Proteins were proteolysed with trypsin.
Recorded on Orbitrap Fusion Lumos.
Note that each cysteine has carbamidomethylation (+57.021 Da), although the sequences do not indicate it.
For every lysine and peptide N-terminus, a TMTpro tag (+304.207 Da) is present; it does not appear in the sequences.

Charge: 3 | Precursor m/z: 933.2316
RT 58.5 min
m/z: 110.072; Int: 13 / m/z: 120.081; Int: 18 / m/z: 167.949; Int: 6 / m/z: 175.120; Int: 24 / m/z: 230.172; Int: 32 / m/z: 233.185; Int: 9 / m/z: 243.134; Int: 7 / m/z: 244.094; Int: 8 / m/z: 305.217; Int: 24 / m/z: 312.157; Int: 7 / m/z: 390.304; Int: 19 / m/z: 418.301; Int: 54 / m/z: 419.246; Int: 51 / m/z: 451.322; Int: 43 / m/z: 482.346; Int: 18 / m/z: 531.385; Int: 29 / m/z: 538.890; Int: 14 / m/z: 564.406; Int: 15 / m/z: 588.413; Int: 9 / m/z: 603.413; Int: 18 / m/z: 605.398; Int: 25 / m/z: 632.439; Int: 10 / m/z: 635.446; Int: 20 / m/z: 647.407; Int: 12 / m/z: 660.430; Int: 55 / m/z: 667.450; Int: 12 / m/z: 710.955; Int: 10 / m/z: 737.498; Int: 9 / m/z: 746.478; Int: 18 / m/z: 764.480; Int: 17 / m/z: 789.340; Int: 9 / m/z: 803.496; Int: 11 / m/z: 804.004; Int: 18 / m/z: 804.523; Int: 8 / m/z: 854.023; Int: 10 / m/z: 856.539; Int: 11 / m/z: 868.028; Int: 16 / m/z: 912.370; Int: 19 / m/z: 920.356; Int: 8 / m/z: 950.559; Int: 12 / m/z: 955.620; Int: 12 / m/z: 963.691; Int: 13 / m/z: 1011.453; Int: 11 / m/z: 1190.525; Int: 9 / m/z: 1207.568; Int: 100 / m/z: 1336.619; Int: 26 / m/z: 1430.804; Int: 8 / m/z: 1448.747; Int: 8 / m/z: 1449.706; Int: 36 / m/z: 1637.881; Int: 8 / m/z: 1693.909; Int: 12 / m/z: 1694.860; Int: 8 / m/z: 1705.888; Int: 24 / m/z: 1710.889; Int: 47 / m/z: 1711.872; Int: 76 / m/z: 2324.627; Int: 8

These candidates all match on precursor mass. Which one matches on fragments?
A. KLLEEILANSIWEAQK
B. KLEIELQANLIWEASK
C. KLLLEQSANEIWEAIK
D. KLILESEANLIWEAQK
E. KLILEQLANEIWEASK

KLLLEQSANEIWEAIK, listed as C.

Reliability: 0.99
Ions assigned:
y1	451.322
y2	564.406
y3	635.446
y4	764.480
y5	950.559
b3	963.691
b3²⁺	482.346
b4²⁺	538.890
b5²⁺	603.413
b6²⁺	667.450
b7²⁺	710.955
b8²⁺	746.478
b9²⁺	803.496
b10²⁺	868.028
whole tag	305.217
b9²⁺ M+1	804.004
Further peaks fit a co-eluting peptide: LLEPVVCMSDMLR, 2+, precursor 934.00. Ions: y1 175.120, y3 419.246, b2 531.385, b3 660.430, b6 955.620, y8 1011.453, y10 1207.568, y11 1336.619, b10 1448.747